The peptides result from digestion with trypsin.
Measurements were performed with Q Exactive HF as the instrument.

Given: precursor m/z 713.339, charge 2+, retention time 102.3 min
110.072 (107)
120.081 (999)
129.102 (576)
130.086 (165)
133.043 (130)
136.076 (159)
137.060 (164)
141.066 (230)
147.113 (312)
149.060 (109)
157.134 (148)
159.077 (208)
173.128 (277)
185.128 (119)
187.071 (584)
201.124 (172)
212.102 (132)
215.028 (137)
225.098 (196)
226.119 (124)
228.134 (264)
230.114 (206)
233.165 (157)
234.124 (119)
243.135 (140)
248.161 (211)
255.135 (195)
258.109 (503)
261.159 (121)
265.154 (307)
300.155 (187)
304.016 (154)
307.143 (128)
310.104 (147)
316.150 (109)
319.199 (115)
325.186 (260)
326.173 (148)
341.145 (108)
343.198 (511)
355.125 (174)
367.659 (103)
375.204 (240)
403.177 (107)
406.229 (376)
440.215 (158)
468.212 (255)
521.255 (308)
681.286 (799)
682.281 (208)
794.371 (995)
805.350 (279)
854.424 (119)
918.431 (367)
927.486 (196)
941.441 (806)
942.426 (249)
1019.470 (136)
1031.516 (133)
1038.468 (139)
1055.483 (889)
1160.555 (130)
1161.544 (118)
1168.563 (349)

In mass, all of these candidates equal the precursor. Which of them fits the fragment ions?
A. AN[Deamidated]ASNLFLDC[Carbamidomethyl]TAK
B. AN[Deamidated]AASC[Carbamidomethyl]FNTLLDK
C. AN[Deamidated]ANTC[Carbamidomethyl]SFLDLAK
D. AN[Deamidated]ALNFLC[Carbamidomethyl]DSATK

Choose D, AN[Deamidated]ALNFLC[Carbamidomethyl]DSATK. b and y ions matched in the spectrum: 6 for A, 4 for B, 4 for C and 13 for D.

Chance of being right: 98%
Peak assignments: y1+ (147.11) | y2+ (248.16) | y3+ (319.20) | y4+ (406.23) | y5+ (521.26) | y6+ (681.29) | y6++ (341.15) | y7+ (794.37) | y8+ (941.44) | y9+ (1055.48) | y10+ (1168.56) | b2+ (187.07) | b3+ (258.11) | y1-H2O+ (129.10) | y1-NH3+ (130.09) | b5-NH3+ (468.21) | a2+ (159.08) | a3+ (230.11) | internal AL-CO (157.13) | internal AL (185.13) | internal LN (228.13) | internal FL-CO (233.17) | internal FL (261.16) | internal N[Deamidated]AL (300.16) | internal LNF (375.20) | imm. F (120.08) | imm. C(cam) (133.04)